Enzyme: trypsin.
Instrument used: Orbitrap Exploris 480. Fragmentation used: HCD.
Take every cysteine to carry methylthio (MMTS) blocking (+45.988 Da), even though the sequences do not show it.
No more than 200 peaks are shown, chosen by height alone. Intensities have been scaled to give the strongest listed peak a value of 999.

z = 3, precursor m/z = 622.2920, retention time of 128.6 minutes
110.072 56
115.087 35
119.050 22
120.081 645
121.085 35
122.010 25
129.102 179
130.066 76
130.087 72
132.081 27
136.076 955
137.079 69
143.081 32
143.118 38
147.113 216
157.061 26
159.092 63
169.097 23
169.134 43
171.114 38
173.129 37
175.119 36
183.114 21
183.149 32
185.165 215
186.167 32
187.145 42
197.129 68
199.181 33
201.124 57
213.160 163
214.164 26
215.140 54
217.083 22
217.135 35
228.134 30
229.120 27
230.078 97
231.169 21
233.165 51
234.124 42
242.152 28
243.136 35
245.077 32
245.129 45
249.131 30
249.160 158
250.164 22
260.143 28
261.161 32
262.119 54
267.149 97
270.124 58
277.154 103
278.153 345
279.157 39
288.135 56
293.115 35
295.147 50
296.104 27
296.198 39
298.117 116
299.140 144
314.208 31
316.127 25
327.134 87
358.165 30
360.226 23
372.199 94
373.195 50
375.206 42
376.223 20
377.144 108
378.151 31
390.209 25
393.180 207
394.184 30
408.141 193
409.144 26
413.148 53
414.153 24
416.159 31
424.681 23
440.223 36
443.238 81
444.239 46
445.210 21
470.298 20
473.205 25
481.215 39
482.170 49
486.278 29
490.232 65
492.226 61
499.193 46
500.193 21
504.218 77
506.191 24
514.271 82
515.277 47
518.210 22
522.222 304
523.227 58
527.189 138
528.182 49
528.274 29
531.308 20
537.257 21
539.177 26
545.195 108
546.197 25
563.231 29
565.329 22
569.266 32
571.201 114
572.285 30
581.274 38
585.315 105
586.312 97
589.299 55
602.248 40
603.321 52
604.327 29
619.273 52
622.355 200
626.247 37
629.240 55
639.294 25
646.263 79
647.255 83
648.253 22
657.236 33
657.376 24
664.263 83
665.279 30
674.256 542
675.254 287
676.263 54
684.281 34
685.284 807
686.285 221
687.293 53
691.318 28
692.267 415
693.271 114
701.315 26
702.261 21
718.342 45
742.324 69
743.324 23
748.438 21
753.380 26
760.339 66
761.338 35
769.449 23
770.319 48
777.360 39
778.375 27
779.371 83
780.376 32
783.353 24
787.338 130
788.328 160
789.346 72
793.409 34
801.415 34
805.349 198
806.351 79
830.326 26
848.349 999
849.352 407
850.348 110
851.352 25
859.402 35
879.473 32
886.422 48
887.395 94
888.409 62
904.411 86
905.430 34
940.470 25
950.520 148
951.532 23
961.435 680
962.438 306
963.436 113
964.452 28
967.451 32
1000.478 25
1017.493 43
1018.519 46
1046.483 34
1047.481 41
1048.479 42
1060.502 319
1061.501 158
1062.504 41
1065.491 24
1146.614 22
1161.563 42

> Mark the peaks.
147.113 = y(1) +K; 278.153 = y(2) +M; 393.180 = y(3) +D; 522.222 = y(4) +E; 685.284 = y(5) +Y; 848.349 = y(6) +Y; 424.681 = y(6) 2+; 961.435 = y(7) +L; 481.215 = y(7) 2+; 1060.502 = y(8) +V; 316.127 = b(2) +EW; 545.195 = b(4) +DN; 692.267 = b(5) +F; 805.349 = b(6) +L; 904.411 = b(7) +V; 1017.493 = b(8) +L; 129.102 = y(1)-H2O; 130.087 = y(1)-NH3; 260.143 = y(2)-H2O; 504.218 = y(4)-H2O; 859.402 = y(13)-H2O 2+; 298.117 = b(2)-H2O; 413.148 = b(3)-H2O; 527.189 = b(4)-H2O; 674.256 = b(5)-H2O; 787.338 = b(6)-H2O; 788.328 = b(6)-NH3; 887.395 = b(7)-NH3; 1000.478 = b(8)-NH3; 288.135 = a(2); 777.360 = a(6); 185.165 = int(LV-CO); 213.160 = int(LV); 217.083 = int(ED-CO); 230.078 = int(DN); 233.165 = int(FL-CO); 234.124 = int(NF-CO); 245.077 = int(ED); 249.160 = int(LY-CO); 261.161 = int(FL); 262.119 = int(NF); 277.154 = int(LY); 293.115 = int(YE); 299.140 = int(YY-CO); 327.134 = int(YY); 360.226 = int(FLV); 376.223 = int(VLY); 377.144 = int(DNF); 408.141 = int(YED); 416.159 = int(WDN); 490.232 = int(DNFL); 539.177 = int(YEDM); 571.201 = int(YYED); 120.081 = immonium F; 136.076 = immonium Y; 159.092 = immonium W; 121.085 = immonium F iso1; 137.079 = immonium Y iso1; 186.167 = int(LV-CO) iso1; 214.164 = int(LV) iso1; 250.164 = int(LY-CO) iso1; 279.157 = y(2) iso1; 378.151 = int(DNF) iso1; 394.184 = y(3) iso1; 409.144 = int(YED) iso1; 414.153 = b(3)-H2O iso1; 523.227 = y(4) iso1; 546.197 = b(4) iso1; 675.254 = b(5)-H2O iso1; 676.263 = b(5)-H2O iso2; 686.285 = y(5) iso1; 687.293 = y(5) iso2; 693.271 = b(5) iso1; 806.351 = b(6) iso1; 849.352 = y(6) iso1; 850.348 = y(6) iso2; 851.352 = y(6) iso3; 962.438 = y(7) iso1; 963.436 = y(7) iso2; 1061.501 = y(8) iso1; 1062.504 = y(8) iso2

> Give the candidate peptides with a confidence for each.
EWDNFLVLYYEDMK
Posterior probability: 0.99

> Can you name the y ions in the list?
y1, y2, y3, y4, y5, y6, y7 and y8.

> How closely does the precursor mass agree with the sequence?
The computed m/z is 622.2869; the error is therefore +8.2 ppm.